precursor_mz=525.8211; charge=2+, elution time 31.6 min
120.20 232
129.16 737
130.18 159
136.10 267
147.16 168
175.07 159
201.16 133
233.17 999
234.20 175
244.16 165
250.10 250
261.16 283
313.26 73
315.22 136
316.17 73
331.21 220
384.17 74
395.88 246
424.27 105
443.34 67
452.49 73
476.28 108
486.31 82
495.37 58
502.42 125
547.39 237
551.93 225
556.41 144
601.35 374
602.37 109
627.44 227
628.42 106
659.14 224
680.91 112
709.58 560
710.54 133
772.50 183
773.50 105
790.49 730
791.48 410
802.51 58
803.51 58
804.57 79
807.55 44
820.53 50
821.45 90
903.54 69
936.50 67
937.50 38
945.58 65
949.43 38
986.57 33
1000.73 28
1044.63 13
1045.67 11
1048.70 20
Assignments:
147.16,y1 +K
244.16,y2 +P
315.22,y3 +A
443.34,y4 +K
556.41,y5 +L
627.44,y6 +A
790.49,y7 +Y
395.88,y7^2
903.54,y8 +I
452.49,y8^2
261.16,b2 +FI
424.27,b3 +Y
495.37,b4 +A
807.55,b7 +LKA
129.16,y1-H2O
772.50,y7-H2O
233.17,a2
136.10,imm(Y)
628.42,y6+i
791.48,y7+i
Ranked matches: {"FIYALKAPK": "secure, 99%"}
Chemical formula: C53H83N11O11; Calculated monoisotopic mass: 1049.6274 Da; Share of listed intensity explained: 53%; Backbone bonds with an ion: 8 of 8; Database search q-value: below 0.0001; From protein: HEAT repeat-containing protein 1 (HEATR1, Q9H583)

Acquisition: The sample originates from Homo sapiens. GFP-Trap pull-down from transfected HEK cell lysates, on-bead trypsin/LysC digestion, C18 StageTip desalting; nanoLC C18 50 cm, 100 min gradient, Orbitrap Fusion with HCD and ion-trap MS/MS; Sequest HT/Proteome Discoverer search results (.msf). The sample: strain: HEK; material: cell lysate; extract: GFP-Trap immunoprecipitation, on-bead trypsin/LysC digest; time: 2 days after transfection. Proteins were digested with trypsin. Note that the data were acquired on Orbitrap Fusion with HCD fragmentation. Fragment tolerance: 0.5 m/z.